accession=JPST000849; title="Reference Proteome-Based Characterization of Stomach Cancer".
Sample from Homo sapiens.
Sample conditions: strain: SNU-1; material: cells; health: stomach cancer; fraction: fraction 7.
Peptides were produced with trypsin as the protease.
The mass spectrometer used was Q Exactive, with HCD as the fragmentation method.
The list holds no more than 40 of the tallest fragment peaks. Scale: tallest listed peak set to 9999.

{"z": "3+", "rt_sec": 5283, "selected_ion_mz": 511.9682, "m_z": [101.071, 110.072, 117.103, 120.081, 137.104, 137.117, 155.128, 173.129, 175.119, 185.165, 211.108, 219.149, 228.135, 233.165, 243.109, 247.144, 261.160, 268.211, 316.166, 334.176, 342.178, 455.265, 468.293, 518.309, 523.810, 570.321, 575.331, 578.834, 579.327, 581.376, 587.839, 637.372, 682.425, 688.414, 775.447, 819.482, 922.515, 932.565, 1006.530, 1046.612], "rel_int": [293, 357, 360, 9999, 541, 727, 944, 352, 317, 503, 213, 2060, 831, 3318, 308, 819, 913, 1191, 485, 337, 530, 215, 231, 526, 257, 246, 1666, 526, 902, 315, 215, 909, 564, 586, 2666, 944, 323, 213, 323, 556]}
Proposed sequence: FLVQNIHTLAELK(+8) [0.99]
Modified residues: a heavy SILAC label on K13; Formula: C65[13C]6H116N16[15N]2O19; Calculated monoisotopic mass: 1532.8806 Da; Precursor error: +1.4 ppm; Explained intensity: 67%; Bond coverage: 10 of 12; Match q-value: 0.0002; From protein: Ribosome biogenesis protein BRX1 homolog (BRIX1, Q8TDN6); Location: 141-153; Taxon: Homo sapiens; Measured neutral mass: 1532.883 Da; Order taken from the database: F1-L2, A10-E11
What each peak is:
imm F 120.081
a2 233.165
y2 268.211
y1 155.128
y7 819.482
b2 261.160
y11(2+) 637.372
y10-17(2+) 579.327
internal-VQ 228.135
y1-18 137.117
y6 682.425
y9 1046.612
internal-VQN 342.178
y10-18(2+) 578.834
imm H 110.072
y5 581.376
internal-QN 243.109
imm Q 101.071
y9(2+) 523.810
y4 468.293
y10(2+) 587.839
internal-LVQN 455.265
y8 932.565